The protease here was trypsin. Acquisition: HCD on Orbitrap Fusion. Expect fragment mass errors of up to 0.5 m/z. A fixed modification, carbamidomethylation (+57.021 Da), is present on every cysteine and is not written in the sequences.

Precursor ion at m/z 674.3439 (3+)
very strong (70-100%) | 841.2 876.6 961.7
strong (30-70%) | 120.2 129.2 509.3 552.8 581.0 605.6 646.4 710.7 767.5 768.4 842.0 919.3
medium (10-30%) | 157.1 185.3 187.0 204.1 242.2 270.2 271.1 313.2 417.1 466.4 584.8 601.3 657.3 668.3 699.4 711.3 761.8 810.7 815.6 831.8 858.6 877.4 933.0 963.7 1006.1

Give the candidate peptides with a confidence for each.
{"VGLAFIEMREPGPDGTFGK": "confident"}

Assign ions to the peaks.
y2 204.1, y5 509.3, y11^2+ 581.0, y12^2+ 646.4, y13^2+ 710.7, y14^2+ 767.5, y15^2+ 841.2, y16^2+ 876.6, y16^3+ 584.8, y17^2+ 933.0, y18^2+ 961.7, b2 157.1, b3 270.2, b6 601.3, b13^2+ 699.4, y2-NH3 187.0, a3 242.2, a2 or y1-H2O 129.2, immonium F 120.2